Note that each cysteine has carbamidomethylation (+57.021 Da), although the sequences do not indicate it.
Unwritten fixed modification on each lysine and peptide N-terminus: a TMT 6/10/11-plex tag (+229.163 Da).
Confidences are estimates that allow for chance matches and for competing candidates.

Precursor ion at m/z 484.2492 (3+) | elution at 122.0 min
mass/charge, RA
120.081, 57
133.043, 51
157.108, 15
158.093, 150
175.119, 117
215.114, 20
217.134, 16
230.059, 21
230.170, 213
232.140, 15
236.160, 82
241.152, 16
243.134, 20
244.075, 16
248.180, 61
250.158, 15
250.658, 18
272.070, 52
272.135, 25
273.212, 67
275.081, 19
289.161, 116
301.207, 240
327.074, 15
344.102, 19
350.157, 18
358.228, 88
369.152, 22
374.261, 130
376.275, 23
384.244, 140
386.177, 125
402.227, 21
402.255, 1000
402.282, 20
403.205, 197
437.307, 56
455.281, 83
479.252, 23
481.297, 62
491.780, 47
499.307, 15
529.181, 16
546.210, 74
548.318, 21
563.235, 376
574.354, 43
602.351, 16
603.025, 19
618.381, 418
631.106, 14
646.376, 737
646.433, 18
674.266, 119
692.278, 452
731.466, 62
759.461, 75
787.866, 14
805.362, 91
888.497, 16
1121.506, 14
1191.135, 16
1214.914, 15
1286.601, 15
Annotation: 175.119 y1+ +R; 232.140 y2+ +G; 289.161 y3+ +G; 403.205 y4+ +N; 563.235 y5+ +C; 692.278 y6+ +E; 805.362 y7+ +I; 301.207 b1+ +A; 402.255 b2+ +T; 499.307 b3+ +P; 646.376 b4+ +F; 759.461 b5+ +I; 888.497 b6+ +E; 157.108 y1-H2O+; 158.093 y1-NH3+; 215.114 y2-NH3+; 272.135 y3-NH3+; 386.177 y4-NH3+; 546.210 y5-NH3+; 674.266 y6-H2O+; 384.244 b2-H2O+; 481.297 b3-H2O+; 273.212 a1+; 374.261 a2+; 618.381 a4+; 731.466 a5+; 243.134 int. IE; 275.081 int. CN; 120.081 imm(F); 133.043 imm(C(cam)); 230.170 cleaved tag
Top candidate: ATPFIECNGGR
Probability correct: 99%
Formula: C59[13C]4H100N17[15N]O19S
Theoretical neutral mass: 1449.7237 Da
Precursor mass error: +1.4 ppm
Matched intensity: 85%
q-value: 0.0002
From protein: Collagen alpha-2(IV) chain (COL4A2, P08572)
Residues: 1652-1662
Species: Homo sapiens
Order taken from the database: none

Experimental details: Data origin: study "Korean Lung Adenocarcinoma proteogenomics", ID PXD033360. Taxon: Homo sapiens. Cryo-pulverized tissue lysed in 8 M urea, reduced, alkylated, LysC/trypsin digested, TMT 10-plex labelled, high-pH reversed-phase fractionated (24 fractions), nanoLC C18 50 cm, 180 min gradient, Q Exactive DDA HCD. Sample details: material: lung tissue; clinical group: never-smoker lung adenocarcinoma without EGFR or ALK alteration; extract: tryptic peptides, high-pH reversed-phase fraction, global proteome; fraction: 17. Protease: trypsin. Fragmentation by HCD; spectra measured on Q Exactive.